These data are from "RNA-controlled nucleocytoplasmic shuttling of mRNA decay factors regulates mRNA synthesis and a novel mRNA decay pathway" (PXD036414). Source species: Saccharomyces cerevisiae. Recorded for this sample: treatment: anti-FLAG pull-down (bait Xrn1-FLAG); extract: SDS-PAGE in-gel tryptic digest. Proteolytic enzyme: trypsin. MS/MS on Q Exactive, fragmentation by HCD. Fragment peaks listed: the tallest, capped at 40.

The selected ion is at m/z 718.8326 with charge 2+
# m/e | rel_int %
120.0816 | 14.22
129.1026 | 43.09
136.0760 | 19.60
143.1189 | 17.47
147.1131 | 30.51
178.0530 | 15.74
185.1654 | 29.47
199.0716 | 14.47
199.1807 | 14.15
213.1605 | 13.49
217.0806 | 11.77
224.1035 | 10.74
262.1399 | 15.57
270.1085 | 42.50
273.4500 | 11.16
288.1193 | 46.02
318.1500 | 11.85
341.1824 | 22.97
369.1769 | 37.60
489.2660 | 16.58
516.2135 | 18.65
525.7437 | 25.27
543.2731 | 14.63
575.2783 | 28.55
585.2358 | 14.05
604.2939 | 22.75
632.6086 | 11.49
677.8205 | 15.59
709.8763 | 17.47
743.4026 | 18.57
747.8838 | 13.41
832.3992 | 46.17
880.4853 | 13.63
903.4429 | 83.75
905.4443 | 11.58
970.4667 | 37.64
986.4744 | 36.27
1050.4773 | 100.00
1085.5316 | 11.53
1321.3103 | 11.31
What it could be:
  ESAVM[Oxidation]ADIDNIDK [0.99]
Calculated mass: 1435.6501 Da
Precursor error: +0.4 ppm
Intensity explained: 64%
Bonds covered: 9 of 12
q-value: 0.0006
Protein: ATP-dependent RNA helicase HCA4 (HCA4, P20448)
Observed mass: 1435.651 Da
Residues the ladder does not order: E1-S2, D7-I8, N10-I11
Assigned peaks: y1-18 at 129.1026; y1 at 147.1131; b2-18 at 199.0716; b2 at 217.0806; y2 at 262.1399; b3-18 at 270.1085; b3 at 288.1193; internal-AVM[Oxidation] at 318.1500; b4-18 at 369.1769; y4 at 489.2660; b5-18 at 516.2135; y9(2+) at 525.7437; y10(2+) at 575.2783; y5 at 604.2939; y7 at 832.3992; y8 at 903.4429; y9-64 at 986.4744; y9 at 1050.4773